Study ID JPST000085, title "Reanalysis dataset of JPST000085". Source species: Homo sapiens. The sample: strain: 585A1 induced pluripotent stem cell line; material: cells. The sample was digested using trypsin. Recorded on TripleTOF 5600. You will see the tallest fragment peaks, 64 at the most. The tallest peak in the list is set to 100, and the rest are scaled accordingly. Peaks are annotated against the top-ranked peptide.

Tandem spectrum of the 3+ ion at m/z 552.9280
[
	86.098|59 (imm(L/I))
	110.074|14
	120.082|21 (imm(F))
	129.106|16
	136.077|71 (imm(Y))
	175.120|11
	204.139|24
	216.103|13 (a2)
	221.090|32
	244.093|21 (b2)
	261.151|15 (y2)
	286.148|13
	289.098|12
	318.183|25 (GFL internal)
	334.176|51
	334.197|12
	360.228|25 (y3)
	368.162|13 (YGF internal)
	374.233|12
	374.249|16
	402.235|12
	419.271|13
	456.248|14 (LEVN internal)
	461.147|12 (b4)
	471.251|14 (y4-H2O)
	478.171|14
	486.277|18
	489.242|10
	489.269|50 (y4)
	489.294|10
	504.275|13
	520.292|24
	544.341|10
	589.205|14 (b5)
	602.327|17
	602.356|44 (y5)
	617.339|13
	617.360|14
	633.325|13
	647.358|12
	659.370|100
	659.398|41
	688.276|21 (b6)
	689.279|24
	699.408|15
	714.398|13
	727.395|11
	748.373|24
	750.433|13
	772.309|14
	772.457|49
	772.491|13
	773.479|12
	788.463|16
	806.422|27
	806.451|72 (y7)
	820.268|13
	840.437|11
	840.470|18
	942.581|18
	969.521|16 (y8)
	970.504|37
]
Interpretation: NEGC(cam)QVYGFLEVNK, probability 99%
Molecular formula: C72H109N19O24S
Theoretical neutral mass: 1655.7614 Da
Matched intensity: 37%
Taxon: Homo sapiens
Precursor neutral mass: 1655.762 Da